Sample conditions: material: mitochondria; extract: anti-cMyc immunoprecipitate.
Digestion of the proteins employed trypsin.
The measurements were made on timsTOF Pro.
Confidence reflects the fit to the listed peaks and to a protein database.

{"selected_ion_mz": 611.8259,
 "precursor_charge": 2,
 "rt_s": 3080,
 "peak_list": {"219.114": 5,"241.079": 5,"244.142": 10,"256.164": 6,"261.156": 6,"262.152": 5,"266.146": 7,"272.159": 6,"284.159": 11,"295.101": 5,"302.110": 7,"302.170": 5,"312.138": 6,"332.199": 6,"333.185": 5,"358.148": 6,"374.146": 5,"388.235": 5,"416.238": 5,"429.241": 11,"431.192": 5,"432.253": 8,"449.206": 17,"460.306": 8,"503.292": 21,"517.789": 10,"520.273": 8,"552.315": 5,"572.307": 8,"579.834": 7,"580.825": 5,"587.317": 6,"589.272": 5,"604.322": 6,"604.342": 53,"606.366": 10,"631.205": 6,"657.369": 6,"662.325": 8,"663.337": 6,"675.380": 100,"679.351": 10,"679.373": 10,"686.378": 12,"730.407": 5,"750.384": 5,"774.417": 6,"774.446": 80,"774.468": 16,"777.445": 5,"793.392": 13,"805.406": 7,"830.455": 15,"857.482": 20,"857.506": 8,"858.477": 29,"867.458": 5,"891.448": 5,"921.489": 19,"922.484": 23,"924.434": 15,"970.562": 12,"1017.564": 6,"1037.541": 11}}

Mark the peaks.
y2: 262.152
y3: 333.185
y4: 432.253
y5: 503.292
y6: 604.342
y7: 675.380
y8: 774.446
y9: 921.489
y10(2+): 517.789
b3: 302.170
b4: 449.206
y2-H2O: 244.142
y6-NH3: 587.317
y7-H2O: 657.369
y9-CH4SO: 857.482
y10-CH4SO: 970.562
b3-H2O: 284.159
b4-H2O: 431.192
internal VAT: 272.159

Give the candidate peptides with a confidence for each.
TSIM(ox)VATAVASR (confidence 0.99)

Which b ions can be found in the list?
b3 and b4.

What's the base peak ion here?
The peak at m/z 675.380 is the ion y7, which here means the last 7 residues (ATAVASR), charge 1+.